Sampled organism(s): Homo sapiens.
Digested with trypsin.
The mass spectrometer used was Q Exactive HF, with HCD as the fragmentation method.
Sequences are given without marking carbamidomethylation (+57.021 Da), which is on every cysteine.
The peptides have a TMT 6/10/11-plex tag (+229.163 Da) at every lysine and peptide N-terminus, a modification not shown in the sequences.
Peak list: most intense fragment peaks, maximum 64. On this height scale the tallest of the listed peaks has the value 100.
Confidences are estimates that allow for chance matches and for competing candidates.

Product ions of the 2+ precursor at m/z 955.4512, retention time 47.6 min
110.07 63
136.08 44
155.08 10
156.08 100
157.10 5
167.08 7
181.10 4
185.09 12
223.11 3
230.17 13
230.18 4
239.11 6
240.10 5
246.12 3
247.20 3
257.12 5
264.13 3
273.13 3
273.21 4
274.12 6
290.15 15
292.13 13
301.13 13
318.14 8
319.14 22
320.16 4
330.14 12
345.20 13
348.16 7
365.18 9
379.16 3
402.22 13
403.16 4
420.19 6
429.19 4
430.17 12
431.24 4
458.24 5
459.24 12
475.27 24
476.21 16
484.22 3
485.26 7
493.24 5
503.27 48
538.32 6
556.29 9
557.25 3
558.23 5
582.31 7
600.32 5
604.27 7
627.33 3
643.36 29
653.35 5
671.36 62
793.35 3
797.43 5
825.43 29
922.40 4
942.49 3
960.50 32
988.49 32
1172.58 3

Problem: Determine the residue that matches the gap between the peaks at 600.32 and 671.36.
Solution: The gap comes to 71.04. The residue that fits is alanine (A), residue mass 71.04.

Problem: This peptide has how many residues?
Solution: A total of 15 residues.

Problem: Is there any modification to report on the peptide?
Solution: No, nothing to report.

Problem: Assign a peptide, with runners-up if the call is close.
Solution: DGTPAPGYPSYQQYH
ID confidence: near certain

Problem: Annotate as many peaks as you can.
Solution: 156.08: y1, 319.14: y2, 922.40: y7, 345.20: b1, 402.22: b2, 503.27: b3, 600.32: b4, 671.36: b5, 825.43: b7, 988.49: b8, 1172.58: b10, 301.13: y2-H2O, 429.19: y3-H2O, 430.17: y3-NH3, 557.25: y4-H2O, 558.23: y4-NH3, 485.26: b3-H2O, 582.31: b4-H2O, 653.35: b5-H2O, 475.27: a3, 643.36: a5, 797.43: a7, 960.50: a8, 155.08: int(PG), 157.10: int(PS-CO), 167.08: int(PS-H2O), 185.09: int(PS), 257.12: int(QQ), 264.13: int(YQ-CO), 292.13: int(YQ), 318.14: int(PGY), 330.14: int(YPS-H2O), 348.16: int(YPS), 379.16: int(SYQ), 420.19: int(YQQ), 476.21: int(PSYQ), 604.27: int(PSYQQ), 110.07: imm. H, 136.08: imm. Y, 230.17: intact tag

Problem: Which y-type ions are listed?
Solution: y1, y2 and y7.